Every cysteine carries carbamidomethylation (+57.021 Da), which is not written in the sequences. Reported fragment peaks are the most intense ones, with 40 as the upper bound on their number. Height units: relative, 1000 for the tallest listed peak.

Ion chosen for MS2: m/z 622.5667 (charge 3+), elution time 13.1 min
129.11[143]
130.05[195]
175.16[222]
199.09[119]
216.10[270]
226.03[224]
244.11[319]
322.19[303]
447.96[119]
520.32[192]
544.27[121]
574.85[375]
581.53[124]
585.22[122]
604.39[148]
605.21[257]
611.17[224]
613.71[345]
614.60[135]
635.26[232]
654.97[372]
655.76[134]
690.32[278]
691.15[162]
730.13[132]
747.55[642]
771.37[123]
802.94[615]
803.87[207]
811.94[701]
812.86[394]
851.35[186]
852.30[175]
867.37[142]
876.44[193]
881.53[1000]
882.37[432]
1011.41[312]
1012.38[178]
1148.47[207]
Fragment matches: no ion series assigned
Candidate sequences: none found
Observed mass: 1864.678 Da

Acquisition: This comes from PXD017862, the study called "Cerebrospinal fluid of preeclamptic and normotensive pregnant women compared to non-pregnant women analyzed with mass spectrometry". Species: Homo sapiens. Experimental condition: material: cerebrospinal fluid; clinical group: non-pregnant. The digest was prepared with trypsin. Precursors were fragmented using HCD; instrument: Orbitrap Fusion Lumos. MS2 resolution: low (0.5 m/z tolerance).